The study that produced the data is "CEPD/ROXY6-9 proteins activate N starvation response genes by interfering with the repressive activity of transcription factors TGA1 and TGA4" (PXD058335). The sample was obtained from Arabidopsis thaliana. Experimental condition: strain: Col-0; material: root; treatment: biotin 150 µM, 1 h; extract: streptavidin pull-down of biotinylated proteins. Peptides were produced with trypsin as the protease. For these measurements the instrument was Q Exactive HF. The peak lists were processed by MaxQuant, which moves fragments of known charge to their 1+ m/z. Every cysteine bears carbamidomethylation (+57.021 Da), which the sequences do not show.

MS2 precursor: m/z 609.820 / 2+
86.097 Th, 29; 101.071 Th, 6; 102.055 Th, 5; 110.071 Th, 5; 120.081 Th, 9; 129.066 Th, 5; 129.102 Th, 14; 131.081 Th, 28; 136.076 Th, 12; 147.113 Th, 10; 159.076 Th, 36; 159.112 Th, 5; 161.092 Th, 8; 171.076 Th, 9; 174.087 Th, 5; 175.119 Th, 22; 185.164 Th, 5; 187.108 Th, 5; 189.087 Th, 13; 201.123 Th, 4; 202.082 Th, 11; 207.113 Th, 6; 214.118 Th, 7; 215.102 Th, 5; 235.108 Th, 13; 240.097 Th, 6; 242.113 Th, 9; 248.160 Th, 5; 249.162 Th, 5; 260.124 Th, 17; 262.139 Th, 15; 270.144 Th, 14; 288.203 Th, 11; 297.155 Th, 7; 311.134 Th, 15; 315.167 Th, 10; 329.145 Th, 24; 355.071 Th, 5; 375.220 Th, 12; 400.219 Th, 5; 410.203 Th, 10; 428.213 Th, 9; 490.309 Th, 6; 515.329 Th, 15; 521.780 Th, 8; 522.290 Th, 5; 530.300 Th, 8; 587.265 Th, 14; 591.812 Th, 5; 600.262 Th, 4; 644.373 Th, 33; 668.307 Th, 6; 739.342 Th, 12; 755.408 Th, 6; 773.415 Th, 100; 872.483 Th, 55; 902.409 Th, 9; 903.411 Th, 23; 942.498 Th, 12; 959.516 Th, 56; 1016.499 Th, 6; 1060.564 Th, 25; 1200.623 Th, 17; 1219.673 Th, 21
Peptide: SATSVEENILR, very high
Chemical formula: C50H87N15O20
Monoisotopic mass: 1217.6252 Da
Share of listed intensity explained: 60%
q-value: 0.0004
Order not fixed by the main ion series: S1-A2, N8-I9
Interpreted peaks:
86.097 Th, 29 (L/I immonium); 101.071 Th, 6 (unknown); 102.055 Th, 5 (E immonium); 110.071 Th, 5 (unknown); 120.081 Th, 9 (unknown); 129.066 Th, 5 (unknown); 129.102 Th, 14 (unknown); 131.081 Th, 28 (a2); 136.076 Th, 12 (unknown); 147.113 Th, 10 (unknown); 159.076 Th, 36 (b2); 159.112 Th, 5 (SV-CO internal); 161.092 Th, 8 (TS-CO internal); 171.076 Th, 9 (TS-H2O internal); 174.087 Th, 5 (unknown); 175.119 Th, 22 (y1); 185.164 Th, 5 (unknown); 187.108 Th, 5 (SV internal); 189.087 Th, 13 (TS internal); 201.123 Th, 4 (unknown); 202.082 Th, 11 (unknown); 207.113 Th, 6 (unknown); 214.118 Th, 7 (unknown); 215.102 Th, 5 (unknown); 235.108 Th, 13 (unknown); 240.097 Th, 6 (unknown); 242.113 Th, 9 (b3-H2O); 248.160 Th, 5 (unknown); 249.162 Th, 5 (unknown); 260.124 Th, 17 (b3); 262.139 Th, 15 (unknown); 270.144 Th, 14 (unknown); 288.203 Th, 11 (y2); 297.155 Th, 7 (unknown); 311.134 Th, 15 (unknown); 315.167 Th, 10 (unknown); 329.145 Th, 24 (b4-H2O); 355.071 Th, 5 (unknown); 375.220 Th, 12 (unknown); 400.219 Th, 5 (unknown); 410.203 Th, 10 (unknown); 428.213 Th, 9 (b5-H2O); 490.309 Th, 6 (unknown); 515.329 Th, 15 (y4); 521.780 Th, 8 (y9-H2O^2); 522.290 Th, 5 (unknown); 530.300 Th, 8 (unknown); 587.265 Th, 14 (unknown); 591.812 Th, 5 (unknown); 600.262 Th, 4 (unknown); 644.373 Th, 33 (y5); 668.307 Th, 6 (unknown); 739.342 Th, 12 (unknown); 755.408 Th, 6 (y6-H2O); 773.415 Th, 100 (y6); 872.483 Th, 55 (y7); 902.409 Th, 9 (unknown); 903.411 Th, 23 (unknown); 942.498 Th, 12 (y8-NH3); 959.516 Th, 56 (y8); 1016.499 Th, 6 (unknown); 1060.564 Th, 25 (y9); 1200.623 Th, 17 (unknown); 1219.673 Th, 21 (unknown)